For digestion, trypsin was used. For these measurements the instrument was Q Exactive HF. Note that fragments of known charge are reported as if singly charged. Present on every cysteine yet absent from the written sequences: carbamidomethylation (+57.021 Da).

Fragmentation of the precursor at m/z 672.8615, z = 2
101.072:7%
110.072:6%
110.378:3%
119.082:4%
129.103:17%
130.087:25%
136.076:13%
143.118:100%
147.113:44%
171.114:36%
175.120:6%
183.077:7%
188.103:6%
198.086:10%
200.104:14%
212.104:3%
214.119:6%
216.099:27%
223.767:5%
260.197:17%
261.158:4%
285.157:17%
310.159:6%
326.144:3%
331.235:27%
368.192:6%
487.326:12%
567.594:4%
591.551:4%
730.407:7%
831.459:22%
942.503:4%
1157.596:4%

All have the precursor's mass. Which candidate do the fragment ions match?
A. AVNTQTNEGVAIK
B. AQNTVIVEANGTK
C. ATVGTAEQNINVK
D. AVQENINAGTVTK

A. Matched b and y ions: 8 for A, 4 for B, 1 for C and 2 for D.

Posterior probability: 99%
Marked peaks: 143.118: a2 | 147.113: y1 | 171.114: b2 | 331.235: y3 | 216.099: internal NT | 130.087: y1-17 | 831.459: y8 | 285.157: b3 | 260.197: y2 | 129.103: y1-18 | 487.326: y5 | 198.086: internal NT-18 | 101.072: Imm-Q | 730.407: y7 | 188.103: internal NT-28 | 368.192: b4-18 | 214.119: internal VN